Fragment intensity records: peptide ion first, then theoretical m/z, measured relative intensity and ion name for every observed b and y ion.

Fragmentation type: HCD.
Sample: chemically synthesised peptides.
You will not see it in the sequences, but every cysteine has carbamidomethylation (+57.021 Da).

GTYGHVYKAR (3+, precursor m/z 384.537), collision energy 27
159.076 14 b(2)+
175.119 8 y(1)+
246.156 6 y(2)+
269.161 3 y(4)++
318.695 4 y(5)++
374.251 12 y(3)+
387.224 43 y(6)++
415.735 63 y(7)++
497.267 100 y(8)++
537.314 39 y(4)+
547.791 2 y(9)++
636.383 34 y(5)+
773.442 2 y(6)+
830.463 1 y(7)+

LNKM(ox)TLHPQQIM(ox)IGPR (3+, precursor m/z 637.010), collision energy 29
175.119 13 y(1)+
228.134 18 b(2)+
272.172 2 y(2)+
329.193 10 y(3)+
356.229 4 b(3)+
427.731 5 b(7)++
442.277 7 y(4)+
476.258 2 b(8)++
503.265 3 b(4)+
528.287 100 y(9)++
589.313 12 y(5)+
596.816 15 y(10)++
604.312 23 b(5)+
653.358 3 y(11)++
660.858 2 b(11)++
702.397 12 y(6)+
703.882 18 y(12)++
734.376 4 b(12)++
777.400 46 y(13)++
819.429 3 b(14)++
830.455 23 y(7)+
841.447 43 y(14)++
854.455 26 b(7)+
898.469 14 y(15)++
958.514 6 y(8)+
1055.567 30 y(9)+
1192.625 4 y(10)+

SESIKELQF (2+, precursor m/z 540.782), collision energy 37
166.086 100 y(1)+
217.082 87 b(2)+
294.145 8 y(2)+
304.114 29 b(3)+
417.198 7 b(4)+
545.293 5 b(5)+
664.366 19 y(5)+
674.336 35 b(6)+
777.451 4 y(6)+
787.420 20 b(7)+
864.483 12 y(7)+
915.478 5 b(8)+

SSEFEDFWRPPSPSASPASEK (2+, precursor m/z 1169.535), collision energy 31
147.113 17 y(1)+
175.071 7 b(2)+
276.155 14 y(2)+
304.114 21 b(3)+
363.187 43 y(3)+
434.225 6 y(4)+
451.182 7 b(4)+
531.277 100 y(5)+
580.225 5 b(5)+
618.309 27 y(6)+
655.839 2 y(13)++
689.346 10 y(7)+
695.252 15 b(6)+
748.878 4 y(14)++
776.378 4 y(8)+
822.412 44 y(15)++
842.320 10 b(7)+
873.431 29 y(9)+
879.926 15 y(16)++
944.447 8 y(17)++
960.463 7 y(10)+
988.445 2 b(18)++
1017.981 12 y(18)++
1028.400 6 b(8)+
1057.516 6 y(11)+
1082.503 6 y(19)++
1096.482 3 b(20)++
1126.019 3 y(20)++
1154.569 76 y(12)+
1184.501 71 b(9)+
1281.553 3 b(10)+
1310.670 33 y(13)+
1465.638 17 b(12)+
1496.749 16 y(14)+
1643.818 8 y(15)+
1649.723 3 b(14)+
1720.760 9 b(15)+
1758.845 5 y(16)+
1807.792 22 b(16)+
1887.887 3 y(17)+

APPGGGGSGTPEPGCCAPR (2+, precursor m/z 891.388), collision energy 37
169.097 30 b(2)+
175.119 3 y(1)+
266.150 3 b(3)+
272.172 10 y(2)+
323.171 2 b(4)+
343.209 5 y(3)+
380.193 2 b(5)+
437.214 2 b(6)+
503.239 4 y(4)+
522.224 3 y(9)++
663.270 3 y(5)+
720.292 4 y(6)+
739.337 4 b(10)+
807.343 23 y(17)++
817.344 100 y(7)+
855.870 79 y(18)++
946.387 5 y(8)+
1043.440 84 y(9)+
1144.487 8 y(10)+
1201.509 17 y(11)+
1288.541 10 y(12)+
1345.562 8 y(13)+
1402.584 8 y(14)+
1459.605 11 y(15)+
1516.627 22 y(16)+
1613.679 87 y(17)+

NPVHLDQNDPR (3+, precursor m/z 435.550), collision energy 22
175.119 2 y(1)+
212.103 1 b(2)+
251.124 1 y(4)++
272.172 100 y(2)+
338.674 2 b(6)++
387.199 3 y(3)+
402.704 3 b(7)++
459.725 2 b(8)++
497.739 2 y(8)++
501.242 7 y(4)+
517.239 11 b(9)++
547.273 4 y(9)++
595.799 7 y(10)++
629.300 4 y(5)+
676.341 2 b(6)+
744.327 1 y(6)+
804.400 3 b(7)+

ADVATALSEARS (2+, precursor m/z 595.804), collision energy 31
187.071 17 b(2)+
262.151 4 y(2)+
286.140 69 b(3)+
331.677 1 y(6)++
333.188 22 y(3)+
357.177 20 b(4)+
417.719 1 y(8)++
458.225 10 b(5)+
462.231 18 y(4)+
529.262 7 b(6)+
543.283 2 b(11)++
549.263 74 y(5)+
642.346 2 b(7)+
662.347 75 y(6)+
729.378 5 b(8)+
733.384 71 y(7)+
834.432 100 y(8)+
905.469 69 y(9)+
1004.537 6 y(10)+

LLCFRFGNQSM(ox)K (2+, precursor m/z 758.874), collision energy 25
147.113 39 y(1)+
227.175 27 b(2)+
294.148 37 y(2)+
381.180 46 y(3)+
387.206 27 b(3)+
509.239 7 y(4)+
568.787 7 b(9)++
612.303 15 b(10)++
623.282 7 y(5)+
645.790 100 y(10)++
680.303 15 y(6)+
685.821 20 b(11)++
690.376 46 b(5)+
702.332 44 y(11)++
827.372 22 y(7)+
837.444 12 b(6)+
894.465 15 b(7)+
983.473 10 y(8)+
1008.508 22 b(8)+
1130.541 20 y(9)+
1136.567 44 b(9)+
1223.599 37 b(10)+
1290.572 27 y(10)+
1370.634 24 b(11)+

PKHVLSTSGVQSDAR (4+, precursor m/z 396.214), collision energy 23
175.119 7 y(1)+
224.611 4 y(4)++
226.155 2 b(2)+
246.156 47 y(2)+
288.187 2 b(5)++
288.640 8 y(5)++
361.183 18 y(3)+
382.227 2 b(7)++
425.743 4 b(8)++
448.215 71 y(4)+
454.253 100 b(9)++
462.282 2 b(4)+
503.788 38 b(10)++
567.817 3 b(11)++
575.366 3 b(5)+
576.274 40 y(5)+
662.398 2 b(6)+
907.500 13 b(9)+

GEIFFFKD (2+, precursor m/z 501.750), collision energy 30
134.045 8 y(1)+
187.071 75 b(2)+
262.140 65 y(2)+
300.155 31 b(3)+
352.176 5 y(5)++
408.718 5 y(6)++
409.208 52 y(3)+
447.224 6 b(4)+
556.277 67 y(4)+
594.292 2 b(5)+
703.345 100 y(5)+
816.429 41 y(6)+

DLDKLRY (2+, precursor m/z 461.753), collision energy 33
182.081 17 y(1)+
229.118 18 b(2)+
290.184 6 y(4)++
338.182 10 y(2)+
344.145 3 b(3)+
347.698 17 y(5)++
371.216 8 b(6)++
404.240 17 y(6)++
451.266 35 y(3)+
579.361 49 y(4)+
694.388 100 y(5)+
807.472 2 y(6)+

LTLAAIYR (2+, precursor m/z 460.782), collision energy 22
175.119 2 y(1)+
215.139 65 b(2)+
328.223 6 b(3)+
338.182 8 y(2)+
353.716 26 y(6)++
399.260 9 b(4)+
404.240 6 y(7)++
451.266 16 y(3)+
470.297 3 b(5)+
522.303 48 y(4)+
593.341 67 y(5)+
706.425 100 y(6)+
807.472 21 y(7)+

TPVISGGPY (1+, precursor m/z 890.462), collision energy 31
199.108 22 b(2)+
279.134 66 y(2)+
298.176 100 b(3)+
336.155 21 y(3)+
393.177 8 y(4)+
411.260 40 b(4)+
480.209 14 y(5)+
498.292 23 b(5)+
555.314 10 b(6)+
593.293 17 y(6)+
612.335 21 b(7)+
789.414 9 y(8)+